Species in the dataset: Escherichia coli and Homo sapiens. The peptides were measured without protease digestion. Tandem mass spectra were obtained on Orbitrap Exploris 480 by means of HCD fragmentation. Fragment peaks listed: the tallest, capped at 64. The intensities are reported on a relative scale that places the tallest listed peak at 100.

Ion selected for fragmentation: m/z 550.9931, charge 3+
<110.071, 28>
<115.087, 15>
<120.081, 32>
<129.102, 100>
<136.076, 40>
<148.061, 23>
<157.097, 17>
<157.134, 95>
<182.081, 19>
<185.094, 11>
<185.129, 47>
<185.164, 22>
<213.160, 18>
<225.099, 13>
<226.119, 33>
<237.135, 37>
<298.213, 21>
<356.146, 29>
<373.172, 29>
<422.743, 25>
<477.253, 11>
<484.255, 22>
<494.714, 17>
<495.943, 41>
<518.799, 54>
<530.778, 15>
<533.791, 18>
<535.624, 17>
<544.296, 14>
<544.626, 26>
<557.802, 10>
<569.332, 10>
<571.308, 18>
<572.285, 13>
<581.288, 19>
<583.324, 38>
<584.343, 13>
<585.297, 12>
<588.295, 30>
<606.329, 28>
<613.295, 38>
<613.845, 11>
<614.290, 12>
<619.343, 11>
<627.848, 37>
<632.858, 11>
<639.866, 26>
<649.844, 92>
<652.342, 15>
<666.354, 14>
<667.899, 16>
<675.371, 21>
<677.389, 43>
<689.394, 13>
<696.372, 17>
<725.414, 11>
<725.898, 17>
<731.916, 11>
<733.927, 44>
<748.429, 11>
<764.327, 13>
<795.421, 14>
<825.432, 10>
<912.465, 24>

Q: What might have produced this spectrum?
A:
1) AIIVLTKSGRSAHQVA: very strong, 99%

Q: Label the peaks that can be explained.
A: 110.071 -> Imm-H, 157.134 -> a2, 185.129 -> b2, 298.213 -> b3, 571.308 -> y11^2, 619.343 -> y12-NH3^2, 627.848 -> y12^2, 667.899 -> b13^2, 677.389 -> y13^2, 725.414 -> y14-NH3^2, 733.927 -> y14^2, 825.432 -> y8, 912.465 -> y9

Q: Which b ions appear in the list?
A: b2, b3 and b13.

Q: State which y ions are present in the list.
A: y8, y9, y11, y12, y13 and y14.

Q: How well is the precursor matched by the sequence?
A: Expected m/z 550.9932; deviation -0.1 ppm.